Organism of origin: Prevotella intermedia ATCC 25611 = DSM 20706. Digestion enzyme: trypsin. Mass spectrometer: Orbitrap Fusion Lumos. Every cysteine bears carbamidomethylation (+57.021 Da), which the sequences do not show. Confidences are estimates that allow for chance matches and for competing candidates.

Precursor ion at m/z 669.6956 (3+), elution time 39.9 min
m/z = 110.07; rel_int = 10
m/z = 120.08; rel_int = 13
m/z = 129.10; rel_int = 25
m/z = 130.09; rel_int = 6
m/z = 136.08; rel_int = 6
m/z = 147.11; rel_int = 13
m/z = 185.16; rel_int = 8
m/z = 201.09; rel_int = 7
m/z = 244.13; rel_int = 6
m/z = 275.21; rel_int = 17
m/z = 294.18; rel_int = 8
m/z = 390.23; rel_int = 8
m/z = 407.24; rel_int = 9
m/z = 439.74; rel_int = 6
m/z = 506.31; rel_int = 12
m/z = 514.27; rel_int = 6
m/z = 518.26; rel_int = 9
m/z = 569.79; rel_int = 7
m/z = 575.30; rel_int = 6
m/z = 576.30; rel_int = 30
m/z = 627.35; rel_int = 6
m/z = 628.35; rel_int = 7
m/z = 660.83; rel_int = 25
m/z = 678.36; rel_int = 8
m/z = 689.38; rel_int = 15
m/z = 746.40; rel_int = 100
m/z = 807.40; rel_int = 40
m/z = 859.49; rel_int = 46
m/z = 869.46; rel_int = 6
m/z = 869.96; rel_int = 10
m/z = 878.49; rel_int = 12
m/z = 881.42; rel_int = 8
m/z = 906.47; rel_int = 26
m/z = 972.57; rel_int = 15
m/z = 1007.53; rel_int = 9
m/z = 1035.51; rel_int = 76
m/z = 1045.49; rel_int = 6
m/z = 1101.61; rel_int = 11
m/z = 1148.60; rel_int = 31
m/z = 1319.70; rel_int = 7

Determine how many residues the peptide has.
Residues: 19.

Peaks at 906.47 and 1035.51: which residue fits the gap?
It works out to 129.04, which fits glutamate (E) (residue mass 129.04).

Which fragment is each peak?
  147.11 y1
  275.21 y2
  390.23 y3
  576.30 y5
  689.38 y6
  746.40 y7
  859.49 y8
  972.57 y9
  1101.61 y10
  869.46 y16^2+
  407.24 b4
  506.31 b5
  678.36 b7
  807.40 b8
  906.47 b9
  1035.51 b10
  518.26 b10^2+
  1148.60 b11
  130.09 y1-NH3
  129.10 a2
  244.13 internal-DK
  110.07 immonium H
  869.96 y16^2+ isotope

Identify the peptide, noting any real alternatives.
GVIHVGDEVELLGLGEDKK
Reliability: firm, 99%

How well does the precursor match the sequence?
Theoretical m/z 669.6967; mass error -1.7 ppm.

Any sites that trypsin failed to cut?
1, located after K18.

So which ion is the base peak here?
m/z 746.40 corresponds to y7, i.e. the last 7 residues (GLGEDKK), charge 1+.